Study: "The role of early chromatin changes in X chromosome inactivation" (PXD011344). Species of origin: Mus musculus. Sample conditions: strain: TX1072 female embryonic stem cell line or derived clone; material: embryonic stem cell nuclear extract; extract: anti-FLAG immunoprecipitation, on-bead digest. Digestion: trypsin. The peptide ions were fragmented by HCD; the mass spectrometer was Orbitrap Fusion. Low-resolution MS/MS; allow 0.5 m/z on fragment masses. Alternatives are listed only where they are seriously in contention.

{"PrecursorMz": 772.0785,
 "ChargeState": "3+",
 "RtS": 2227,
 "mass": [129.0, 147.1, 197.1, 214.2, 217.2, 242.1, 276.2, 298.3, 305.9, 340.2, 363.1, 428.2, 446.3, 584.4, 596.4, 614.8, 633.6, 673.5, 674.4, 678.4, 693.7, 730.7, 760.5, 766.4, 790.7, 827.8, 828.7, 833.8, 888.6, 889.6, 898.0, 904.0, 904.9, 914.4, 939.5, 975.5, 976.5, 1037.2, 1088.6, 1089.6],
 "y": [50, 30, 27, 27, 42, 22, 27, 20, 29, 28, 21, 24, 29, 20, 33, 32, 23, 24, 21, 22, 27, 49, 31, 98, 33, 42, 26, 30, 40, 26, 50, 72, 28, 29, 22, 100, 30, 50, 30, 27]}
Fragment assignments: 147.1 [y1] | 276.2 [y2] | 446.3 [y4] | 673.5 [y6] | 888.6 [y8] | 975.5 [y9] | 1088.6 [y10] | 1037.2 [y19 2+] | 242.1 [b2] | 129.0 [y1-H2O] | 428.2 [y4-H2O] | 214.2 [a2] | 766.4 [prec-H2O 3+] | 889.6 [y8 13C] | 976.5 [y9 13C]
Peptide candidates:
  QLEETKALQGQISSQQVAVEK (0.90)
Mass error: -1.7 ppm | Intensity explained: 44% | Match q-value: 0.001 | Protein match: Dystonin (Dst, Q91ZU6) | Location: 4016-4036 | Precursor neutral mass: 2313.214 Da | Stretches of unproven order: Q1-L2, E3-Q11, S14-Q15, Q16-V17, A18-V19